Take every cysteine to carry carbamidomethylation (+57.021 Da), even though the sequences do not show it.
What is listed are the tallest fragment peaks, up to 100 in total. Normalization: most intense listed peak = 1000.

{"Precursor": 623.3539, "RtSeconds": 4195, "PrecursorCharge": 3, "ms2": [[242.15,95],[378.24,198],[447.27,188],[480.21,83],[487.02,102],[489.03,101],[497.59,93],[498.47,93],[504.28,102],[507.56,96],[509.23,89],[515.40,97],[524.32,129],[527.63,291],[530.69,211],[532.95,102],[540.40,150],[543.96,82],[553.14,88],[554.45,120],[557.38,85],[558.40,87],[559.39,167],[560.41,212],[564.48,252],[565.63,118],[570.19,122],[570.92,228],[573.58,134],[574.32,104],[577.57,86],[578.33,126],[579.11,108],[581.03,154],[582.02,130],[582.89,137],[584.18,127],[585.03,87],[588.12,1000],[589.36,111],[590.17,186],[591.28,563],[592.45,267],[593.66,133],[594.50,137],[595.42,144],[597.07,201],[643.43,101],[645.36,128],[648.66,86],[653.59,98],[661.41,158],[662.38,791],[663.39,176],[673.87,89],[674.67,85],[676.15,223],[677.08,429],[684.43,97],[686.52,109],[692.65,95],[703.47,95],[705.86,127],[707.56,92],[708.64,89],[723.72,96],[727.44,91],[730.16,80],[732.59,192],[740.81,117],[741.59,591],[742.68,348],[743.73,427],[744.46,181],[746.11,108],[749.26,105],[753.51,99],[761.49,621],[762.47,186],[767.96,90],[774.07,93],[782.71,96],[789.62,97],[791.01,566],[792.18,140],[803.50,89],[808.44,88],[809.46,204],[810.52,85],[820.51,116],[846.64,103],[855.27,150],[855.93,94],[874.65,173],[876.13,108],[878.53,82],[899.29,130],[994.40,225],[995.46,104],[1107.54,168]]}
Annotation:
mz,ion
378.24,y3
554.45,b10++
559.39,y10++
574.32,y5-NH3
591.28,y5
592.45,y5 M+1
645.36,y6-NH3
662.38,y6
663.39,y6 M+1
677.08,y12++
741.59,y13++
744.46,y7-NH3
746.11,b14++
761.49,y7
762.47,y7 M+1
791.01,y14++
994.40,b9
995.46,b9 M+1
1107.54,b10
Putative IDs:
1. ASEVEVK[Label:13C(6)15N(2)]NEIVANVGK[Label:13C(6)15N(2)]R[Label:13C(6)15N(4)] [high]
Calculated monoisotopic mass: 1867.0373 Da; Error: +1.4 ppm; Protein match: Leucine-rich repeat flightless-interacting protein 1 (LRRFIP1, Q32MZ4); Position in protein: 299-315; Taxon: Homo sapiens; Order not shown by the fragments: A1-E3, V6-K7, N8-E9, N13-V14, G15-R17

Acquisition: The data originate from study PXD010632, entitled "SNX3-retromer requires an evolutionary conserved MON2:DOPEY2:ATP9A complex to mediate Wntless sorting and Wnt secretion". The sample under study is from Homo sapiens. Experimental condition: strain: RPE-1; material: cell lysate; extract: GFP nanotrap immunoprecipitation; silac channels: GFP (light), GFP-SNX3 (medium), GFP-SNX12 (heavy). Digestion enzyme: trypsin. Mass spectrometer: LTQ Orbitrap Velos. Fragmentation method: CID. Expect fragment mass errors of up to 0.5 m/z.